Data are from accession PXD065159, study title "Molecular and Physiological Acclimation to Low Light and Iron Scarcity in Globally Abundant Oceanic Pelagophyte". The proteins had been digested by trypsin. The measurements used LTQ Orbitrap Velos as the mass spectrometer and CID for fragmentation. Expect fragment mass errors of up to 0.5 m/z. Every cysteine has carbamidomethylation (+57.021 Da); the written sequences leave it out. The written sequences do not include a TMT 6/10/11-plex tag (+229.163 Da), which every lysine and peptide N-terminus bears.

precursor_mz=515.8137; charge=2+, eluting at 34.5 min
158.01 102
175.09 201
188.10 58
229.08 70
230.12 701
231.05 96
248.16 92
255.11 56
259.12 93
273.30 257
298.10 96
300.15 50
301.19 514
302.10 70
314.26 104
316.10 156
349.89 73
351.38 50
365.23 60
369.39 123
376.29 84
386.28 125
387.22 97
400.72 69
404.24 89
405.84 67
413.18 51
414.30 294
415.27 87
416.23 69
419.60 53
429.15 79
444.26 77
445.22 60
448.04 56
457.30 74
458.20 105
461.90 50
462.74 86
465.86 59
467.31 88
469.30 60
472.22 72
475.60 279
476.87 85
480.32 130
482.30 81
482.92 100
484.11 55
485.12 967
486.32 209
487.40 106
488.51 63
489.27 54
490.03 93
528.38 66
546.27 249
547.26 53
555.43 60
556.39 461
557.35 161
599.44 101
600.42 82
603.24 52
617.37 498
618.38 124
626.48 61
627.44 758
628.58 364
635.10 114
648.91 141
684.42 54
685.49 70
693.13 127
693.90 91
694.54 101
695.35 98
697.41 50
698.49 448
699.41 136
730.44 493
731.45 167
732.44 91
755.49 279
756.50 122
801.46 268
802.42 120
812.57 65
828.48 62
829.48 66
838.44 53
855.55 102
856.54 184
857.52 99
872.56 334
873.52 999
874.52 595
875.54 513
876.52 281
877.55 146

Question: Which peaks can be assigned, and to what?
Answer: y1 +R (175.09), y4 +AGT (404.24), y6 +AA (546.27), y7 +A (617.37), y8 +L (730.44), b1 +A (301.19), b2 +L (414.30), b4 +AA (556.39), b5 +A (627.44), b6 +A (698.49), b7 +G (755.49), b8 +T (856.54), y2-NH3 (259.12), b3-H2O (467.31), b8-H2O (838.44), a1 (273.30), a2 or y4-H2O (386.28), a5 or y7-H2O (599.44), b2 M+1 (415.27), y6 M+1 (547.26), b4 M+1 (557.35), y7 M+1 (618.38), b5 M+1 (628.58), b6 M+1 (699.41), y8 M+1 (731.45), b7 M+1 (756.50), b8 M+1 (857.52)

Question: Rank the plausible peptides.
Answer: {"ALAAAAGTR": "99%"}

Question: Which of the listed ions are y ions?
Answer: y1, y4, y6, y7 and y8.

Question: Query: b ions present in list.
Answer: b1, b2, b4, b5, b6, b7 and b8.

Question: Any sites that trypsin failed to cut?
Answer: No missed sites.